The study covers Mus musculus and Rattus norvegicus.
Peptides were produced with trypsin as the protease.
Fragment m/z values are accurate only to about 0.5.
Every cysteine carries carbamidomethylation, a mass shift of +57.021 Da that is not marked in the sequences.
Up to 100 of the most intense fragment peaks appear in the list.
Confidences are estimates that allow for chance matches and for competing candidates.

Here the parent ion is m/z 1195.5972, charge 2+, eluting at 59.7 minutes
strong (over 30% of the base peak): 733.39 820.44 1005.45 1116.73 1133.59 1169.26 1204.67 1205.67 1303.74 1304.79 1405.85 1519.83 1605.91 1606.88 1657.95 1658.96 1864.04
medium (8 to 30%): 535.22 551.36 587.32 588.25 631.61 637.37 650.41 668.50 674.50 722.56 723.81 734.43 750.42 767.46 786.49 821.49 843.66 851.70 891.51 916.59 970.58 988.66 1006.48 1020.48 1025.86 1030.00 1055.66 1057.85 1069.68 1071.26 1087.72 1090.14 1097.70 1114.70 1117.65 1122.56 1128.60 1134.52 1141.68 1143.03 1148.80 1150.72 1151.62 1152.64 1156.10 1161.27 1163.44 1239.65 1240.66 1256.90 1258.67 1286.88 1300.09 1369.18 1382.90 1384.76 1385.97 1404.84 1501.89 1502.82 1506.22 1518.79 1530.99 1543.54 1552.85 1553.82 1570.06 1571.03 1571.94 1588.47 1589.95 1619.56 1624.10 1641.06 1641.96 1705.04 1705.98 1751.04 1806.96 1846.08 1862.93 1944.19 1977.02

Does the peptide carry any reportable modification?
No, nothing to report.

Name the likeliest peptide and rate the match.
1. VSEVIGTVSNTVAQNASPTSWDK | 0.99

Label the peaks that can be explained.
y4 535.22, b7-H2O 668.50, y6 733.39, y6 13C 734.43, b8-H2O 767.46, y7 820.44, y7 13C 821.49, y8 891.51, y9 1005.45, y9 13C 1006.48, b11-H2O 1069.68, b11 1087.72, y10 1133.59, y10 13C 1134.52, y11 1204.67, y11 13C 1205.67, y12 1303.74, y12 13C 1304.79, b14 1385.97, y13 1404.84, y14 1518.79, b16-H2O 1552.85, b16-NH3 1553.82, b16 1571.03, y15 1605.91, b17 1657.95, b17 13C 1658.96, y16 1705.04, y18 1862.93

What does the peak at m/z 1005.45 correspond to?
The annotation at m/z 1005.45 is y9, which stands for the last 9 residues (NASPTSWDK), charge 1+.

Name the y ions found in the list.
y4, y6, y7, y8, y9, y10, y11, y12, y13, y14, y15, y16 and y18.

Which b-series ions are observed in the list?
b11, b14, b16 and b17.